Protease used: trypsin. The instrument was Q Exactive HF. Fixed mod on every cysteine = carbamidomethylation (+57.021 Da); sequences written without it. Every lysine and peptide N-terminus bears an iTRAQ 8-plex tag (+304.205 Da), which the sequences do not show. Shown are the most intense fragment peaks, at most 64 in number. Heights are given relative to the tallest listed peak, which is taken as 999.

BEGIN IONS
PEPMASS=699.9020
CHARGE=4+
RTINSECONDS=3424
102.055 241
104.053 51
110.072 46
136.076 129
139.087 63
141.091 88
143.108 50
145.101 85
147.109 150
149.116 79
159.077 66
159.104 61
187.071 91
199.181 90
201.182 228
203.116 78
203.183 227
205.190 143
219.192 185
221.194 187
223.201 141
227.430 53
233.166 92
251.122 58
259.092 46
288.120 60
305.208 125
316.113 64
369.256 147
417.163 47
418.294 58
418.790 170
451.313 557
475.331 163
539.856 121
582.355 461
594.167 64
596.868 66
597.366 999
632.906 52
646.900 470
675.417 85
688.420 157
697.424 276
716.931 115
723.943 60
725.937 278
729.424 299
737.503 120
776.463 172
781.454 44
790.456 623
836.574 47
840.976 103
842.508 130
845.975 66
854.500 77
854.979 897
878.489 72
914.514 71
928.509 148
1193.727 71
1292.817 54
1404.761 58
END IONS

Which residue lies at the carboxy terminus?
Lysine (K).

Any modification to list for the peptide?
Modifications to report: none.

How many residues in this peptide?
Number of residues: 16.

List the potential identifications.
1. KVLEDVTGEEFVLFMK (99%)

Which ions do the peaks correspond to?
y1 +K = 451.31 | y2 +M = 582.36 | y3 +F = 729.42 | y4 +L = 842.51 | b1 +K = 737.50 | b1^2+ = 369.26 | b2 +V = 836.57 | b2^2+ = 418.79 | b3^2+ +L = 475.33 | b4^2+ +E = 539.86 | b5 +D = 1193.73 | b5^2+ = 597.37 | b6 +V = 1292.82 | b6^2+ = 646.90 | b7^2+ +T = 697.42 | b8^2+ +G = 725.94 | b9^2+ +E = 790.46 | b10^2+ +E = 854.98 | b11^2+ +F = 928.51 | b7-H2O^2+ = 688.42 | b8-H2O^2+ = 716.93 | b9-H2O^2+ = 781.45 | b10-H2O^2+ = 845.98 | internal TG = 159.08 | internal GE = 187.07 | internal EE = 259.09 | internal GEE = 316.11 | E immonium = 102.06 | M immonium = 104.05 | intact tag = 305.21

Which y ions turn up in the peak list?
y1, y2, y3 and y4.

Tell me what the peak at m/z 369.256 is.
m/z 369.256 corresponds to b1^2+, i.e. the first residue (K), charge 2+.

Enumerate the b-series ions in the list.
b1, b2, b3, b4, b5, b6, b7, b8, b9, b10 and b11.

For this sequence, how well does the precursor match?
The error is -4.4 ppm, given a calculated m/z of 699.9051.